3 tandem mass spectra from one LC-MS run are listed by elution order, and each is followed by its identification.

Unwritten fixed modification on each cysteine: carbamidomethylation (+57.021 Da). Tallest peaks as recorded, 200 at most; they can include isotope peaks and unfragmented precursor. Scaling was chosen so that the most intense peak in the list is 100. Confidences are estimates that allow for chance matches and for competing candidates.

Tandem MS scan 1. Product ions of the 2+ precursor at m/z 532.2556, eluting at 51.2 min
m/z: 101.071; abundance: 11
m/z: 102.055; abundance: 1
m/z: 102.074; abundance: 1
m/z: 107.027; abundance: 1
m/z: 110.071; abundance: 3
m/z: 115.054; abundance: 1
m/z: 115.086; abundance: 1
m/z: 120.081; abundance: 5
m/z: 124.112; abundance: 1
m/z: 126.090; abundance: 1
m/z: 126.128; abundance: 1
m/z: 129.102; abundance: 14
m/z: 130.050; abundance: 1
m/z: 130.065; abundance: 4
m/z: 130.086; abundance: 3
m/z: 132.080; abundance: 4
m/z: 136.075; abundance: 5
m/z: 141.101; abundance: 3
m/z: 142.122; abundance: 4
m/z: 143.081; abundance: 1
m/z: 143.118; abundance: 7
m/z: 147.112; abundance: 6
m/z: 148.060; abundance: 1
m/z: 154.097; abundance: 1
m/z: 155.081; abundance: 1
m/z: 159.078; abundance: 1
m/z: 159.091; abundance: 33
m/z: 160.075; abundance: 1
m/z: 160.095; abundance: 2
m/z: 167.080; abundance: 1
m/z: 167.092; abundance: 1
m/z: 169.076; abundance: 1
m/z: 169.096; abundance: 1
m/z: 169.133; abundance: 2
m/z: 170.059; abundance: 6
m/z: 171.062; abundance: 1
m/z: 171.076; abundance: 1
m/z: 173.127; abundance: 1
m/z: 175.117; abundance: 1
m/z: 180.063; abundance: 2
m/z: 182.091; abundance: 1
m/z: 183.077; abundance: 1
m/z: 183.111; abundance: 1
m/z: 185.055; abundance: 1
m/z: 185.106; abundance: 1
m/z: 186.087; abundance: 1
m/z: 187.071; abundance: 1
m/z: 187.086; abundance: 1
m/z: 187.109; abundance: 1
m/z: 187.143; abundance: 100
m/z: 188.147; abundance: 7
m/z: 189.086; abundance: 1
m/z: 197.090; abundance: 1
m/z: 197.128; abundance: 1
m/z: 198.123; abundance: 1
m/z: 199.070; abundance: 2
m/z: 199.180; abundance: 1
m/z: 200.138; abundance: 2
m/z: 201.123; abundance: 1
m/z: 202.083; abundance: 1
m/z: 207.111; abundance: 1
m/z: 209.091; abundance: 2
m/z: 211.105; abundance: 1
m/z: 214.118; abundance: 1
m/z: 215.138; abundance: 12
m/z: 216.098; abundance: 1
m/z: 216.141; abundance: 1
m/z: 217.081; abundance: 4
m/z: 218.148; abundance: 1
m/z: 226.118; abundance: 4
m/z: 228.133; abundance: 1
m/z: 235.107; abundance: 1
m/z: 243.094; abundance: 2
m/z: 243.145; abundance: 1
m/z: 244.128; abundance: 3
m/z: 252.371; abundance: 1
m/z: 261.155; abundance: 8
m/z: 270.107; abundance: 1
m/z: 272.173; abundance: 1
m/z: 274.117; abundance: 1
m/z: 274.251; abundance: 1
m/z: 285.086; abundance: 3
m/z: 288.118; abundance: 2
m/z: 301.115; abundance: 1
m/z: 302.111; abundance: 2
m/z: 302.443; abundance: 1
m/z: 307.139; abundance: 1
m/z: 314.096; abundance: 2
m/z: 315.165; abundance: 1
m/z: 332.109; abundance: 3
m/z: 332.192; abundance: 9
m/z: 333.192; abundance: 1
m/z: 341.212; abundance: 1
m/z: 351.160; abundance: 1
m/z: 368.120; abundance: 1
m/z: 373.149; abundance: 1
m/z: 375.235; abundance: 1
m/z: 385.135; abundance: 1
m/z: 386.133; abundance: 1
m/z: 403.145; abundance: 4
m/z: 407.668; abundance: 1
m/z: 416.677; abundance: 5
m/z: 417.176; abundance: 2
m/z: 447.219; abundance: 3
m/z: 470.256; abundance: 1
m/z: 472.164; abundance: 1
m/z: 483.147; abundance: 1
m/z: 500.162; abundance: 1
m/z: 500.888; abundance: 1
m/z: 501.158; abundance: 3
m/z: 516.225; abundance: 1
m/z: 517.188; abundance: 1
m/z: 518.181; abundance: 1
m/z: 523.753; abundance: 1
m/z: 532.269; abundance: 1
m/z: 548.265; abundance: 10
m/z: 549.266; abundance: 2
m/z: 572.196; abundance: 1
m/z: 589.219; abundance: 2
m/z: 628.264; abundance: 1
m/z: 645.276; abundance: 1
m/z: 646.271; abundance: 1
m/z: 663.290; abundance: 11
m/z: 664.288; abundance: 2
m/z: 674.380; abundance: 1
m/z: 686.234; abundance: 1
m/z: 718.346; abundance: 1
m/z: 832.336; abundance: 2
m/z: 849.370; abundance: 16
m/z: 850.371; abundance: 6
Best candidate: TLWDTDANK (99%)
Modified residues: none; Precursor mass error: -1.4 ppm; Matched intensity: 69%
Interpreted peaks: 129.102 (y1-H2O), 130.086 (y1-NH3), 147.112 (y1), 159.091 (W immonium), 160.095 (W immonium iso1), 186.087 (int AN), 187.071 (int DA), 187.143 (a2), 188.147 (a2 iso1), 189.086 (int DT-CO), 197.128 (b2-H2O), 199.070 (int DT-H2O), 215.138 (b2), 216.141 (b2 iso1), 217.081 (int DT), 243.145 (y2-H2O), 244.128 (y2-NH3), 261.155 (y2), 270.107 (int TDA-H2O), 274.117 (int WD-CO), 288.118 (int TDA), 301.115 (int DAN), 302.111 (int WD), 314.096 (int DTD-H2O), 315.165 (y3-NH3), 332.109 (int DTD), 332.192 (y3), 333.192 (y3 iso1), 403.145 (int DTDA), 416.677 (y7-NH3^2), 417.176 (y7-NH3^2 iso1), 447.219 (y4), 548.265 (y5), 549.266 (y5 iso1), 645.276 (y6-H2O), 646.271 (y6-NH3), 663.290 (y6), 664.288 (y6 iso1), 832.336 (y7-NH3), 849.370 (y7), 850.371 (y7 iso1)

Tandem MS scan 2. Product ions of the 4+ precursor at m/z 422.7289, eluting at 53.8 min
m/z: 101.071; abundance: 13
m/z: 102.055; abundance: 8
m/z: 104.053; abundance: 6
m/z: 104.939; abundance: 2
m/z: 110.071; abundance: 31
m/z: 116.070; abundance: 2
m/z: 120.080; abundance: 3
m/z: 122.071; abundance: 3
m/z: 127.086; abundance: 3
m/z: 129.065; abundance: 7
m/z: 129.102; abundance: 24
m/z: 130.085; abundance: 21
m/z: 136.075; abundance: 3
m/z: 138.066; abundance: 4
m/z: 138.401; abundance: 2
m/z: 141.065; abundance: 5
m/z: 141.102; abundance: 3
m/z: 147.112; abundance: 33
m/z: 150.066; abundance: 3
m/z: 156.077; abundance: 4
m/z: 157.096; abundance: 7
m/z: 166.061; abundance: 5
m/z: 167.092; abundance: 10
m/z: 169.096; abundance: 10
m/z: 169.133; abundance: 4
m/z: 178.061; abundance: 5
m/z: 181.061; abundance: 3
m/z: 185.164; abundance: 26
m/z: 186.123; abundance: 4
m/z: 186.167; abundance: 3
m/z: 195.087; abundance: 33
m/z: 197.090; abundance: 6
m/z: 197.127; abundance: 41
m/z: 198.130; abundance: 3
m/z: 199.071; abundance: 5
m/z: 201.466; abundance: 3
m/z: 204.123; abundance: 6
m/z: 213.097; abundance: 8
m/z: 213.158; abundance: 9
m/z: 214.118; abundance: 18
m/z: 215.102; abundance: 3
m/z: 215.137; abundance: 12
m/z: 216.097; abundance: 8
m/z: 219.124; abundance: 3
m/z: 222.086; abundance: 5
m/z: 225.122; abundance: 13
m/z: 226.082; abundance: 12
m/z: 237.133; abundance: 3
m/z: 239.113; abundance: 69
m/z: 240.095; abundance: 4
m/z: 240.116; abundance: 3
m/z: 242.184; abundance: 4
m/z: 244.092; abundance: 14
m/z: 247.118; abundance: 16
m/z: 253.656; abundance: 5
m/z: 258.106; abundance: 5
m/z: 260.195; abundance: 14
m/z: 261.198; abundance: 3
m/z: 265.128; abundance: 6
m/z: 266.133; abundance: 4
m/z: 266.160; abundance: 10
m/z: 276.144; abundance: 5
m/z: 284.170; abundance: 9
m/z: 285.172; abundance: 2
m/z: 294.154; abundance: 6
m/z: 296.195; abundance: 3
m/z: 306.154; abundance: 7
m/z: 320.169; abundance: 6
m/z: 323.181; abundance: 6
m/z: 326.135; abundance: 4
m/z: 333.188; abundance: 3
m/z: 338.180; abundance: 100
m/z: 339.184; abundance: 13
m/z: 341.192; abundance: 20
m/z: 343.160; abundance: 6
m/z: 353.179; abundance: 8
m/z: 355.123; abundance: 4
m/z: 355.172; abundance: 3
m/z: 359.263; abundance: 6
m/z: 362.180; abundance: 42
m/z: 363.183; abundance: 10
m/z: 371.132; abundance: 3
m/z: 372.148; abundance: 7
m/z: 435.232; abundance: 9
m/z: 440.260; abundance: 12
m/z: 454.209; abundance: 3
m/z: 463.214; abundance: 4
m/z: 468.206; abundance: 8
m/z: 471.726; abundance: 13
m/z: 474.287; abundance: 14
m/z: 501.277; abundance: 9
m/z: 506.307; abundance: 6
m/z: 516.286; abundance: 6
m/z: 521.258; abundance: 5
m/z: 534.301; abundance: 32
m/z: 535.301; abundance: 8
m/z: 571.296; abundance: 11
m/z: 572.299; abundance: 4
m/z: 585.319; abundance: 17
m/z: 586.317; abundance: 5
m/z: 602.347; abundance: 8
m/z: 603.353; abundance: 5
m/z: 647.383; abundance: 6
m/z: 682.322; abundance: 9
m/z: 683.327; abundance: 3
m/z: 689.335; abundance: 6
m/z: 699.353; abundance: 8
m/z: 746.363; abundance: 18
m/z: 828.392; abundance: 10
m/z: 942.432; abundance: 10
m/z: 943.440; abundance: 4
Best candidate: THVPVIVNEQMVGHK (99%)
Modified residues: none; Precursor mass error: -0.6 ppm; Matched intensity: 66%
Interpreted peaks: 101.071 (Q immonium), 102.055 (E immonium), 104.053 (M immonium), 110.071 (H immonium), 129.102 (y1-H2O), 130.085 (y1-NH3), 147.112 (y1), 157.096 (int VG), 167.092 (int GH-CO), 169.133 (int VP-CO), 185.164 (int VI-CO), 186.123 (int VN-CO), 186.167 (int VI-CO iso1), 195.087 (int GH), 197.127 (int VP), 198.130 (int VP iso1), 213.158 (int VI), 214.118 (int VN), 216.097 (int NE-CO), 226.082 (int NE-H2O), 237.133 (int HV), 239.113 (b2), 240.095 (int EQ-H2O), 240.116 (b2 iso1), 244.092 (int NE), 258.106 (int EQ), 266.160 (y2-H2O), 284.170 (y2), 285.172 (y2 iso1), 294.154 (int VGH), 296.195 (int VPV), 320.169 (b3-H2O), 323.181 (y3-H2O), 338.180 (b3), 339.184 (b3 iso1), 341.192 (y3), 343.160 (int VNE), 372.148 (int NEQ), 435.232 (b4), 440.260 (y4), 463.214 (y8-NH3^2), 471.726 (y8^2), 506.307 (a5), 516.286 (b5-H2O), 521.258 (y9^2), 534.301 (b5), 535.301 (b5 iso1), 571.296 (y5), 572.299 (y5 iso1), 647.383 (b6), 699.353 (y6), 828.392 (y7), 942.432 (y8), 943.440 (y8 iso1)

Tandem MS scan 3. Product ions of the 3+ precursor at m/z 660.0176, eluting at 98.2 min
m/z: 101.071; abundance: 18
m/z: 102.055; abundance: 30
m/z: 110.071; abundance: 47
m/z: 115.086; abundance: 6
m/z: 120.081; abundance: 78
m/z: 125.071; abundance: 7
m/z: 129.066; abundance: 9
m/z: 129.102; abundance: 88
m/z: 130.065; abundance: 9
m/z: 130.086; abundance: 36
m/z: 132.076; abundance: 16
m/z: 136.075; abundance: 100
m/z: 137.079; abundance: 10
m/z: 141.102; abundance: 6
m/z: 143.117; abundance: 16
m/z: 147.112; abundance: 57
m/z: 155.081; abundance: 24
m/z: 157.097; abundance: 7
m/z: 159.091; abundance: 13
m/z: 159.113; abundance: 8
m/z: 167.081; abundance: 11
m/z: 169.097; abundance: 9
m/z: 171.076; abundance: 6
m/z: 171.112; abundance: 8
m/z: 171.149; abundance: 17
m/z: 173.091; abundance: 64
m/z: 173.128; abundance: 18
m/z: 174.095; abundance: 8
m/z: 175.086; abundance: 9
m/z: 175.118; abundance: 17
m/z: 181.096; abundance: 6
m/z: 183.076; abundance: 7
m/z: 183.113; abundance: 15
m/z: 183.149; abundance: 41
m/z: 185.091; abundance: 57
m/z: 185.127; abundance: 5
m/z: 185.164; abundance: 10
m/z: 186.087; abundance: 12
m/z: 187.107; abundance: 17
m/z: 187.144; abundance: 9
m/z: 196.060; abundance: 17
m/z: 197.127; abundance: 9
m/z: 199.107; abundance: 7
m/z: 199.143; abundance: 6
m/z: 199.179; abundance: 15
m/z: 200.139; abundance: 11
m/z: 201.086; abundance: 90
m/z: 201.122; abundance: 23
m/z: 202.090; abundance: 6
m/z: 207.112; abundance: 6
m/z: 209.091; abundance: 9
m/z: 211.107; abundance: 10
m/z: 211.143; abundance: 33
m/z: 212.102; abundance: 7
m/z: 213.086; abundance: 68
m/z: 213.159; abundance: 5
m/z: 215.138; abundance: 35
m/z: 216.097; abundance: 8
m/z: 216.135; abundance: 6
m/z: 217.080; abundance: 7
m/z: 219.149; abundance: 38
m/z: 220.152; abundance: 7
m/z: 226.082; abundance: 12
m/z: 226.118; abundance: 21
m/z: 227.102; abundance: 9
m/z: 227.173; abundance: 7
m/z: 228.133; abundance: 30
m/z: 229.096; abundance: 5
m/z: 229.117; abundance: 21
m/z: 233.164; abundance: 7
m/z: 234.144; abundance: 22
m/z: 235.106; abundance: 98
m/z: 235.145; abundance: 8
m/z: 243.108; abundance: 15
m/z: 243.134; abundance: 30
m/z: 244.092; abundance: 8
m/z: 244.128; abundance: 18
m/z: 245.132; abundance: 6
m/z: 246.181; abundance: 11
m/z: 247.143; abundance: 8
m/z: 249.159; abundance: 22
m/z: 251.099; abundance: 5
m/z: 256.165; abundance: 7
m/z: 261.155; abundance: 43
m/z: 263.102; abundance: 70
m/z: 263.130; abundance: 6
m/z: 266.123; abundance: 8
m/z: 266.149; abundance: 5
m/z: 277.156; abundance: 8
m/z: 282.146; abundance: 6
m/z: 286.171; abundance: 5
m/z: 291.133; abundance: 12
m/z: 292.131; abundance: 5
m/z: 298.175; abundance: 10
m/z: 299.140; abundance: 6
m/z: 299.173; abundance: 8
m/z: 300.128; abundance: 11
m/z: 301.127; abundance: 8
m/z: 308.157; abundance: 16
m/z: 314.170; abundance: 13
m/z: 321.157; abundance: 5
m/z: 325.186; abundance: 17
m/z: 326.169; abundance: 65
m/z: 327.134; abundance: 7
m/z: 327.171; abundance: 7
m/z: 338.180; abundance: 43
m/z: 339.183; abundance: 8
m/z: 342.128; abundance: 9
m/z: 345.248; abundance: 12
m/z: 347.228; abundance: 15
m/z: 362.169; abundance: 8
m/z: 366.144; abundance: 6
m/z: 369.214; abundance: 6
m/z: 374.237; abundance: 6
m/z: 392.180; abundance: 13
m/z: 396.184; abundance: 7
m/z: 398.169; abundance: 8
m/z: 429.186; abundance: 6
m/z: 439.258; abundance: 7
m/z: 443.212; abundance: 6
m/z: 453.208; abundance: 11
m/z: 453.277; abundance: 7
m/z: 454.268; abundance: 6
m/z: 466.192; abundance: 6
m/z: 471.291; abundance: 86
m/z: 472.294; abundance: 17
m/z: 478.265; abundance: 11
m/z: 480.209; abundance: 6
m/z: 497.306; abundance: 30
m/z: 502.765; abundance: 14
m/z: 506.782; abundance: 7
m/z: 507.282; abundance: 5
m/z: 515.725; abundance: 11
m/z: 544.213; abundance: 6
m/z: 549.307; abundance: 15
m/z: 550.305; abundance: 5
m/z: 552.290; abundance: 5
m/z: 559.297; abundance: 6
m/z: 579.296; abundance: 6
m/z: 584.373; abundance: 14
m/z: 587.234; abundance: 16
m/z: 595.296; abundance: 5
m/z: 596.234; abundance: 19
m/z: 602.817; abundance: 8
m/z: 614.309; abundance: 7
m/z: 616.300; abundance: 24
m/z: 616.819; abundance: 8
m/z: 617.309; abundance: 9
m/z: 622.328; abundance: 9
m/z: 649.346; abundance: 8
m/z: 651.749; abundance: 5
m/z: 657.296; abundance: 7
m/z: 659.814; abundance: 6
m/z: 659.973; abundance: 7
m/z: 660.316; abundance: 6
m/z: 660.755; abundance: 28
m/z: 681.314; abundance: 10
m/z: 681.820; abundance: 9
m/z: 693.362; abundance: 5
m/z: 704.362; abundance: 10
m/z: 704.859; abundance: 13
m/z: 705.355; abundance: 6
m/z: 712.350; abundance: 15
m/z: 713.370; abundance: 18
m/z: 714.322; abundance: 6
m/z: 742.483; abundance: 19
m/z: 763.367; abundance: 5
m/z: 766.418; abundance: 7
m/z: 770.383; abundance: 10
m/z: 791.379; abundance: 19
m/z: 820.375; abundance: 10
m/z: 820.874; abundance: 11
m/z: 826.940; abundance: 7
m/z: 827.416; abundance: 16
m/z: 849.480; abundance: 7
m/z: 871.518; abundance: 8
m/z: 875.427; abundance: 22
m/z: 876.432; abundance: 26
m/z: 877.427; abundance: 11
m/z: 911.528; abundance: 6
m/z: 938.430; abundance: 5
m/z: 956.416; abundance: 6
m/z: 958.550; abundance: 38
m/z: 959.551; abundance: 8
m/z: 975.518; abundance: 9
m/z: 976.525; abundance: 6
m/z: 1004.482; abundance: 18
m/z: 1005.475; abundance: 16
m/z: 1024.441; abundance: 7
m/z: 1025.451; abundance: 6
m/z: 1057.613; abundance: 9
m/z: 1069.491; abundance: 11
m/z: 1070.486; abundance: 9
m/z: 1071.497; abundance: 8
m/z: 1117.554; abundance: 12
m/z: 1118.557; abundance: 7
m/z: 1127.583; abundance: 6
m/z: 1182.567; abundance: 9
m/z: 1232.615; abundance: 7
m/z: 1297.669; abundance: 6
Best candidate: DPILNQGIDYHQIPLNK (90%)
Modified residues: none; Precursor mass error: -0.5 ppm; Matched intensity: 29%
Interpreted peaks: 101.071 (Q immonium), 110.071 (H immonium), 129.102 (y1-H2O), 130.086 (y1-NH3), 136.075 (Y immonium), 137.079 (Y immonium iso1), 147.112 (y1), 185.091 (a2), 213.086 (b2), 244.128 (y2-NH3), 245.132 (y2-NH3 iso1), 261.155 (y2), 298.175 (a3), 299.173 (int QGI), 300.128 (int NQG), 308.157 (b3-H2O), 325.186 (int PLN), 326.169 (b3), 327.171 (b3 iso1), 374.237 (y3), 392.180 (int IDY), 429.186 (int YHQ), 453.277 (y4-H2O), 454.268 (y4-NH3), 471.291 (y4), 472.294 (y4 iso1), 506.782 (y8^2), 507.282 (y8^2 iso1), 544.213 (int DYHQ), 584.373 (y5), 649.346 (y11^2), 704.859 (y12-NH3^2), 705.355 (y12-NH3^2 iso1), 713.370 (y12^2), 826.940 (y14^2), 1127.583 (y9)

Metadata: Digestion: trypsin. Measured on Q Exactive (HCD).